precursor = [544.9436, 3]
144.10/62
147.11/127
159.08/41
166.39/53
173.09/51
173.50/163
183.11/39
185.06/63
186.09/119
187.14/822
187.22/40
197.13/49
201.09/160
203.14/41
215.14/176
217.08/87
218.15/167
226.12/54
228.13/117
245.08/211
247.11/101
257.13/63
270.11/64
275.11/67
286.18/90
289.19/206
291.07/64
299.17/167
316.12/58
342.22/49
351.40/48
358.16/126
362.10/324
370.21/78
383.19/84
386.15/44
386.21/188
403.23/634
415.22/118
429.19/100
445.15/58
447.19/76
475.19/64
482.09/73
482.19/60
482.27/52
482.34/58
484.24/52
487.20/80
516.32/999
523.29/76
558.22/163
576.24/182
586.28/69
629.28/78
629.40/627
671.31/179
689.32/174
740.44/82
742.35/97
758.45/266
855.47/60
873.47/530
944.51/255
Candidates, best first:
1. TIAEC[Carboxymethyl]LADELINAAK [99%]
Modified residues: carboxymethylation on C5; Monoisotopic mass: 1631.8076 Da; Precursor error: +0.8 ppm; Bond coverage: 13 of 14; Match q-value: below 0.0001; Precursor neutral mass: 1631.809 Da; Order taken from the database: T1-I2
Labelled peaks: 516.32 -> y5, 187.14 -> a2, 403.23 -> y4, 629.40 -> y6, 873.47 -> y8, 362.10 -> internal-AEC[Carboxymethyl], 758.45 -> y7, 944.51 -> y9, 245.08 -> internal-DE, 289.19 -> y3, 386.21 -> y4-NH3, 576.24 -> b5, 671.31 -> b6-H2O, 215.14 -> b2, 689.32 -> b6, 299.17 -> internal-INA, 218.15 -> y2, 558.22 -> b5-H2O, 201.09 -> internal-AE, 147.11 -> y1, 186.09 -> internal-NA, 415.22 -> b4, 228.13 -> internal-IN, 247.11 -> internal-C[Carboxymethyl]L-CO, 742.35 -> b7-H2O, 286.18 -> b3, 217.08 -> internal-DE-CO, 740.44 -> y7-H2O, 370.21 -> internal-INAA, 275.11 -> internal-C[Carboxymethyl]L, 291.07 -> internal-EC[Carboxymethyl], 475.19 -> internal-IAEC[Carboxymethyl], 257.13 -> internal-NAA, 855.47 -> y8-H2O, 316.12 -> internal-ADE, 173.09 -> internal-AE-CO, 197.13 -> b2-H2O

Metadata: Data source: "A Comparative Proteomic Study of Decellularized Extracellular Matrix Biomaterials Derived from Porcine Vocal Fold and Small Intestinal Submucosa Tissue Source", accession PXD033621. The sample was obtained from Sus scrofa. Recorded for this sample: material: vocal fold; treatment: decellularized. Protease for the digest: trypsin. The experiment used Orbitrap Fusion as its mass spectrometer.